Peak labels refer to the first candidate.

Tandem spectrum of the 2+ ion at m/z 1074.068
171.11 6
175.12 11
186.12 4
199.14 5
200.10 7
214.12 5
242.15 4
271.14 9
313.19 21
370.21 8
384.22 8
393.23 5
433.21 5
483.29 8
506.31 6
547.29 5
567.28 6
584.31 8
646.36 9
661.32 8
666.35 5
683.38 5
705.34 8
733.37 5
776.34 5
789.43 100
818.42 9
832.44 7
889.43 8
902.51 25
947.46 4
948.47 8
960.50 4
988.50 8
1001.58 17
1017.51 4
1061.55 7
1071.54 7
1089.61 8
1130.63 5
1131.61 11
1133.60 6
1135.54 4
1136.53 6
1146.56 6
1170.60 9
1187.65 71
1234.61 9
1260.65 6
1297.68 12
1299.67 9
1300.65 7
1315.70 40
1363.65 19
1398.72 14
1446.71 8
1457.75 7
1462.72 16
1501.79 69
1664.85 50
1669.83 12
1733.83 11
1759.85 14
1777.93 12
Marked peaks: b2 (171.11); y1 (175.12); internal AQ (200.10); b3 (242.15); internal AAQ (271.14); internal AQL (313.19); b4 (370.21); internal AAQL (384.22); y3 (393.23); b5 (483.29); y4 (506.31); b6 (646.36); y7 (789.43); b7 (832.44); y8 (902.51); b8 (960.50); y9 (1001.58); b9 (1017.51); y10 (1130.63); b10 (1146.56); y11 (1187.65); y12-H2O (1297.68); y12 (1315.70); y13 (1501.79); y14 (1664.85); y15 (1777.93)
First choice: VAAQLYWQGEVIPGEIAFR, probability 0.99
Modifications: none | Elemental formula: C101H151N25O27 | Calculated monoisotopic mass: 2146.1211 Da | Share of listed intensity explained: 64% | Bond coverage: 14 of 18 | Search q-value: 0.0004 | Order not shown by the fragments: V1-A2, P13-E15, A17-F18

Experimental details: The analysed material came from Enterobacter cloacae. Sample details: strain: ATCC 23355; material: cell lysate; extract: streptavidin enrichment of click-labelled proteins. The peptides result from digestion with trypsin. Run on Q Exactive Plus. The peak lists were processed by MaxQuant, which moves fragments of known charge to their 1+ m/z.